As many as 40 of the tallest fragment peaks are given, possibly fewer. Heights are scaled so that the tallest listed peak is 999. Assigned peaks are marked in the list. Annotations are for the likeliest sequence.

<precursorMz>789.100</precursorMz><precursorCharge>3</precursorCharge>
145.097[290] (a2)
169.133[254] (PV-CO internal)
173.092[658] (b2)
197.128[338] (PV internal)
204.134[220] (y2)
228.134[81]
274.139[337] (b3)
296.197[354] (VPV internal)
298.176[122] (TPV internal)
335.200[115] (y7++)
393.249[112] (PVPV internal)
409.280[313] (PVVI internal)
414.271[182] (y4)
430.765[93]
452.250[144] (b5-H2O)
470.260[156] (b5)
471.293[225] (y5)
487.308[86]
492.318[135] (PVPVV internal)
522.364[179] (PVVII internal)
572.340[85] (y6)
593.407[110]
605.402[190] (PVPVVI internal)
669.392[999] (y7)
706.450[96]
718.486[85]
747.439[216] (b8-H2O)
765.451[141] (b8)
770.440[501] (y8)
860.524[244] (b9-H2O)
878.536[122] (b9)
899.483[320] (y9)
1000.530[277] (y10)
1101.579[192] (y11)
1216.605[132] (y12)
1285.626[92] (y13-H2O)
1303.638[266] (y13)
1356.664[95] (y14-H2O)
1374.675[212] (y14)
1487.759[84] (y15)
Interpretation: TATPVPVVIIASDTTETPTGPLGK
Match confidence: 99%
Could also be: none
Modifications: none
Formula: C105H177N25O36
Explained intensity: 94%
Bond coverage: 17 of 23
Protein: proline--tRNA ligase (A0A0F7SWX8)
Organism: Phaffia rhodozyma
Order not fixed by the main ion series: T1-A2, P4-V5, P6-V8, P21-L22, G23-K24

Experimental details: The specimen is from Phaffia rhodozyma. Sample conditions: strain: CBS 6938; material: cells; time: 12 h culture; extract: K-ε-GG ubiquitin remnant peptide enrichment. enzyme=trypsin. Run on Q Exactive HF-X, fragmented with HCD.